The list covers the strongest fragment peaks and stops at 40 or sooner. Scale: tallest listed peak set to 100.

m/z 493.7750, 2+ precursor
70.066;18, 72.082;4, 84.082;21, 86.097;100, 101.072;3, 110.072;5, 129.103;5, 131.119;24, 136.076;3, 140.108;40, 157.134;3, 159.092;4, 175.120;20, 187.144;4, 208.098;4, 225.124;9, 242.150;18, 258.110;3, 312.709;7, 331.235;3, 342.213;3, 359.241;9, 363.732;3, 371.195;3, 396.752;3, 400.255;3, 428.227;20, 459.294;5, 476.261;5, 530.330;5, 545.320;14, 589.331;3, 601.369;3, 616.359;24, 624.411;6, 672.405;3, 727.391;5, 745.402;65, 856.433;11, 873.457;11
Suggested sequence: IQEAWK[+56.0262]R
Posterior probability: 90%
Other candidates: nothing close
PTMs: propionylation on K6 | Calculated mass: 985.5345 Da | Matched intensity: 64% | Bond coverage: 6 of 6 | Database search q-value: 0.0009 | Observed mass: 985.535 Da
Peak identities:
70.066;18 ?, 72.082;4 ?, 84.082;21 ?, 86.097;100 immonium L/I, 101.072;3 immonium Q, 110.072;5 ?, 129.103;5 ?, 131.119;24 ?, 136.076;3 ?, 140.108;40 ?, 157.134;3 ?, 159.092;4 immonium W, 175.120;20 y1+, 187.144;4 ?, 208.098;4 ?, 225.124;9 b2-NH3+, 242.150;18 b2+, 258.110;3 internal QE, 312.709;7 ?, 331.235;3 ?, 342.213;3 y2-NH3+, 359.241;9 y2+, 363.732;3 ?, 371.195;3 b3+, 396.752;3 ?, 400.255;3 ?, 428.227;20 y6-H2O++, 459.294;5 ?, 476.261;5 ?, 530.330;5 ?, 545.320;14 y3+, 589.331;3 ?, 601.369;3 ?, 616.359;24 y4+, 624.411;6 ?, 672.405;3 ?, 727.391;5 y5-H2O+, 745.402;65 y5+, 856.433;11 y6-NH3+, 873.457;11 y6+

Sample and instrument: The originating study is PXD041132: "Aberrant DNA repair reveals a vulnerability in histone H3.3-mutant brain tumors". Species: Homo sapiens. Sample details: strain: U2OS; material: cells (histone gel bands from total extract). The peptides result from digestion with trypsin. Fragmentation was carried out by HCD, with Q Exactive HF as the instrument.